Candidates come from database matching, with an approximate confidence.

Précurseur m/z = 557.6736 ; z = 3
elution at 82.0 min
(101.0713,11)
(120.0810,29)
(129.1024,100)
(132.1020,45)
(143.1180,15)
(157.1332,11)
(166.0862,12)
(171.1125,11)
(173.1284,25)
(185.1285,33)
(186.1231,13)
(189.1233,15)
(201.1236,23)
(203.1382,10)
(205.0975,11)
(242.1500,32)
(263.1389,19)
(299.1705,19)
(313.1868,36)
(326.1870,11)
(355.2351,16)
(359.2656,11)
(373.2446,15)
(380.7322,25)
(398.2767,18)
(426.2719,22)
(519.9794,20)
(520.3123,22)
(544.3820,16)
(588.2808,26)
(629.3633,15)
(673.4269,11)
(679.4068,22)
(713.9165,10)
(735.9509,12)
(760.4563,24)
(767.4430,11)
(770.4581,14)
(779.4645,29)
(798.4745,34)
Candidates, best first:
1. ISLKELGGLSEGKKVL (very strong)
Elemental formula: C75H135N19O23; Calculated monoisotopic mass: 1669.9978 Da; Intensity explained: 39%; Bonds covered: 9 of 15; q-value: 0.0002; Taxon: Homo sapiens
Labelled peaks: y1 at 132.1020 | b8 at 798.4745 | y15^2+ at 779.4645 | a2 at 173.1284 | y7^2+ at 380.7322 | y7 at 760.4563 | b2 at 201.1236 | y15^3+ iso1 at 520.3123 | y13^2+ at 679.4068 | y15^3+ at 519.9794 | y5 at 544.3820 | b15^2+ at 770.4581 | y14^2+ at 735.9509 | y6 at 673.4269 | y3 at 359.2656

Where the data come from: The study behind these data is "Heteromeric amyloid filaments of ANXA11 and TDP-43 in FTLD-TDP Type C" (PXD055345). The sample is from Homo sapiens. Sample conditions: material: prefrontal cortex, sarkosyl-insoluble filament extract; clinical group: FTLD-TDP type C; extract: sarkosyl-insoluble, chymotrypsin digest; fraction: 3. Protein digestion was performed with chymotrypsin. Peptides were fragmented with HCD and the spectra were recorded on Q Exactive Plus.